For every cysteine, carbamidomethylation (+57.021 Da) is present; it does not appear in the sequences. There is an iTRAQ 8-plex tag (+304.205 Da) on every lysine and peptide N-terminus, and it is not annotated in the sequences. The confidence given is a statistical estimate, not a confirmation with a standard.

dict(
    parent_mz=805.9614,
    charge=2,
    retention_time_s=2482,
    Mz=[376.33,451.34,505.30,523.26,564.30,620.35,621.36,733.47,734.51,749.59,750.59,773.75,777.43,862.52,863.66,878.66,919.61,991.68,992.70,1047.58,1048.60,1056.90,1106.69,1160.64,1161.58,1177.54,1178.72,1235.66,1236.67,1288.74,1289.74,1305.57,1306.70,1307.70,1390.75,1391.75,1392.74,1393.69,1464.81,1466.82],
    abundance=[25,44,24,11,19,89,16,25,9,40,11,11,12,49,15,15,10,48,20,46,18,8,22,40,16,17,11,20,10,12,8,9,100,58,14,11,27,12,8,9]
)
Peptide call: AEDLEGQIK
Confidence in the match: 0.99
Close rivals: none in contention
Modifications: only the fixed ones; Calculated mass: 1609.9137 Da; Cleavages seen: 8 of 8; From protein: Early endosome antigen 1 (Eea1, A0A8I6AIN6); Order not shown by the fragments: none
Peak annotations: {"y1": 451.34, "y4": 749.59, "y5": 878.66, "y6": 991.68, "y7": 1106.69, "y8": 1235.66, "b1": 376.33, "b2": 505.30, "b3": 620.35, "b4": 733.47, "b5": 862.52, "b6": 919.61, "b7": 1047.58, "b8": 1160.64, "b3 M+1": 621.36, "b4 M+1": 734.51, "y4 M+1": 750.59, "b5 M+1": 863.66, "y6 M+1": 992.70, "b7 M+1": 1048.60, "b8 M+1": 1161.58, "y8 M+1": 1236.67}

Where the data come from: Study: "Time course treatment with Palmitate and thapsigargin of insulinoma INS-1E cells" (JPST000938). This sample is of Rattus rattus origin. The sample: material: INS-1E insulinoma cells; strain: INS-1E. The proteins underwent trypsin digestion. Setup: LTQ Orbitrap Velos, CID. Fragment m/z values are accurate only to about 0.5.